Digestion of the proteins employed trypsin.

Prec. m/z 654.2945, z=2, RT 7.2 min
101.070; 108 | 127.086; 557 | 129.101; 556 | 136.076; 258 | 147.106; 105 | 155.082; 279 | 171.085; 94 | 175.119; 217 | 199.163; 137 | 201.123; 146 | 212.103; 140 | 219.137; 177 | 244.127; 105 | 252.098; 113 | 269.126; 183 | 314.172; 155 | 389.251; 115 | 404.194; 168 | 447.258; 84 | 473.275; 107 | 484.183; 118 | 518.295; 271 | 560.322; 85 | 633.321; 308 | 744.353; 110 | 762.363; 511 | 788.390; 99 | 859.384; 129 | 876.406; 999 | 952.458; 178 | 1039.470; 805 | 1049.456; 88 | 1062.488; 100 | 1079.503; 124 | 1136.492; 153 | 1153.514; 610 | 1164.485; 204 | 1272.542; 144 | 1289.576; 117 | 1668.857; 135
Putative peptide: GPNYNEDETIR 99%
Formula: C54H82N16O22
Monoisotopic mass: 1306.5790 Da
Intensity explained: 63%
Cleavages seen: 8 of 10
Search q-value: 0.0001
Neutral mass: 1306.574 Da
Fragment ions:
101.070; 108 (none) | 127.086; 557 (a2) | 129.101; 556 (none) | 136.076; 258 (Y immonium) | 147.106; 105 (none) | 155.082; 279 (b2) | 171.085; 94 (none) | 175.119; 217 (y1) | 199.163; 137 (none) | 201.123; 146 (none) | 212.103; 140 (int PN) | 219.137; 177 (none) | 244.127; 105 (none) | 252.098; 113 (b3-NH3) | 269.126; 183 (b3) | 314.172; 155 (none) | 389.251; 115 (y3) | 404.194; 168 (none) | 447.258; 84 (none) | 473.275; 107 (none) | 484.183; 118 (none) | 518.295; 271 (y4) | 560.322; 85 (none) | 633.321; 308 (y5) | 744.353; 110 (y6-H2O) | 762.363; 511 (y6) | 788.390; 99 (none) | 859.384; 129 (y7-NH3) | 876.406; 999 (y7) | 952.458; 178 (none) | 1039.470; 805 (y8) | 1049.456; 88 (none) | 1062.488; 100 (none) | 1079.503; 124 (none) | 1136.492; 153 (y9-NH3) | 1153.514; 610 (y9) | 1164.485; 204 (none) | 1272.542; 144 (none) | 1289.576; 117 (none) | 1668.857; 135 (none)